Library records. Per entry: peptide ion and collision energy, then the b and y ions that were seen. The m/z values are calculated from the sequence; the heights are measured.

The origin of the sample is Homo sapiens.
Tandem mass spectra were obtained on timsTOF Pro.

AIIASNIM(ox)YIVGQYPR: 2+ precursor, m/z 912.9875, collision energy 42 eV
272.172 28 y2
298.213 99 b3
369.250 59 b4
435.235 66 y3
456.282 5 b5
563.294 28 y4
570.325 11 b6
620.315 100 y5
683.409 62 b7
719.383 44 y6
830.444 51 b8
832.468 16 y7
993.507 9 b9
995.531 27 y8
1106.591 24 b10
1142.566 41 y9
1205.660 17 b11
1255.650 18 y10
1369.693 5 y11
1456.725 16 y12
1527.762 5 y13
1640.846 4 y14

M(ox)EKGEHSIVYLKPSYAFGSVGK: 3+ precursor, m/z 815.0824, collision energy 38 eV
204.134 68 y2
303.203 45 y3
364.655 37 b6^2
405.180 59 b3
408.171 28 b7^2
414.716 32 y8^2
447.256 72 y5
458.232 40 y9^2
462.202 64 b4
464.713 34 b8^2
506.759 36 y10^2
514.247 100 b9^2
570.806 60 y11^2
591.244 58 b5
594.325 43 y6
595.779 54 b10^2
627.348 28 y12^2
652.321 82 b11^2
665.362 12 y7
708.880 36 y13^2
716.369 20 b12^2
728.303 38 b6
758.414 37 y14^2
764.895 37 b13^2
814.956 36 y15^2
815.335 18 b7
828.425 15 y8
915.457 56 y9
928.419 8 b8
991.523 36 y18^2
1012.510 57 y10
1020.033 33 y19^2
1027.488 37 b9
1027.506 27 b18^2
1071.022 23 b19^2
1084.081 37 y20^2
1140.605 14 y11
1190.551 36 b10
1303.635 30 b11
1416.752 6 y13
1515.821 7 y14

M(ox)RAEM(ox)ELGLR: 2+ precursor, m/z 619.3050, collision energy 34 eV
288.203 34 y2
304.144 22 b2
345.224 13 y3
375.181 25 b3
458.309 100 y4
504.223 18 b4
587.351 5 y5
651.259 5 b5
734.387 22 y6
780.302 6 b6
863.429 19 y7
934.466 19 y8
950.407 43 b8
1063.491 27 b9

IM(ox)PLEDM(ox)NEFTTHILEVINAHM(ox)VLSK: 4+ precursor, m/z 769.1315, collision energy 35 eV
234.145 62 y2
261.127 85 b2
401.218 53 y7^2
446.297 88 y4
458.239 98 y8^2
471.264 52 b4
514.781 73 y9^2
564.316 60 y10^2
593.333 70 y5
600.306 30 b5
730.392 53 y6
741.921 59 y13^2
796.342 12 b13^2
801.429 58 y7
860.974 48 y15^2
909.426 83 b15^2
911.498 100 y16^2
915.472 85 y8
976.411 57 b8
985.032 64 y17^2
1028.556 31 y9
1049.554 92 y18^2
1080.024 31 b18^2
1106.575 24 y19^2
1127.624 81 y10
1256.667 59 y11
1302.128 33 y22^2
1369.751 41 y12

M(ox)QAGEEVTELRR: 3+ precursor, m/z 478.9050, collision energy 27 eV
276.101 22 b2
331.220 17 y2
337.701 20 y5^2
347.138 7 b3
387.235 20 y6^2
444.304 23 y3
451.756 39 y7^2
516.278 24 y8^2
544.788 90 y9^2
573.347 18 y4
580.307 100 y10^2
644.336 16 y11^2
674.394 9 y5
773.463 29 y6
902.505 8 y7